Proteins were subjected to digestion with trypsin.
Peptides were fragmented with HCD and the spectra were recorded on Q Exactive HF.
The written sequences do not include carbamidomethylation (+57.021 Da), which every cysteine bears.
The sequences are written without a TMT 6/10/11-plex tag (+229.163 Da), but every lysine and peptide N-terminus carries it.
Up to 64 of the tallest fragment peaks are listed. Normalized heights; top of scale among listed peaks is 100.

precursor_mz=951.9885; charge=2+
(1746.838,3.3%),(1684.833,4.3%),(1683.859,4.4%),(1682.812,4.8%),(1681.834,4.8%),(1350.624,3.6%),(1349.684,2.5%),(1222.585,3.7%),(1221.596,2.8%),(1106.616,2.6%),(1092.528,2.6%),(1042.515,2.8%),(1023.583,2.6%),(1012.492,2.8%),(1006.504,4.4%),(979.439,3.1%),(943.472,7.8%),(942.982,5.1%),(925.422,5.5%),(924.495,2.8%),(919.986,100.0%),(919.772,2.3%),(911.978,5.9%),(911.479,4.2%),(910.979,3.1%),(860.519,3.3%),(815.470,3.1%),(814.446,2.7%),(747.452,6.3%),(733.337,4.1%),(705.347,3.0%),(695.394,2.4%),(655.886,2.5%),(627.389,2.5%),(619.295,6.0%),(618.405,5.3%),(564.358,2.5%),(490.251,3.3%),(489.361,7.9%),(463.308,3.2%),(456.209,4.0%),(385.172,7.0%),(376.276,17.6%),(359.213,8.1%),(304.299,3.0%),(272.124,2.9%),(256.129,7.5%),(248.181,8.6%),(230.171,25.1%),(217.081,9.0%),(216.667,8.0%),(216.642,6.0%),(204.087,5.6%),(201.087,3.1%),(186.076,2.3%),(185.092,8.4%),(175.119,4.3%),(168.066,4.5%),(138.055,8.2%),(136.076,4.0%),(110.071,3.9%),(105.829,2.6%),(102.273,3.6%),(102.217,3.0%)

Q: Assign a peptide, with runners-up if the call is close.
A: EMENM[+15.9949]YIEELK (confident, 99%)

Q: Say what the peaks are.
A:
376.276 → y1
489.361 → y2
618.405 → y3
747.452 → y4
860.519 → y5
1023.583 → y6
359.213 → b1
490.251 → b2
619.295 → b3
733.337 → b4
979.439 → b6-CH4SO
1092.528 → b7-CH4SO
705.347 → a4
919.986 → precursor-CH4SO 2+
942.982 → precursor-H2O 2+
943.472 → precursor-NH3 2+
136.076 → imm(Y)
230.171 → tag ion

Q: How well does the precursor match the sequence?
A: Calculation gives m/z 951.9833, hence an error of +5.5 ppm.

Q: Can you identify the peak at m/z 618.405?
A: m/z 618.405 represents y3, namely the last 3 residues (ELK), charge 1+.

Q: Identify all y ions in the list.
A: y1, y2, y3, y4, y5 and y6.

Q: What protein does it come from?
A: Calcium-dependent secretion activator 1 (Cadps, Q62717), residues 332 to 342.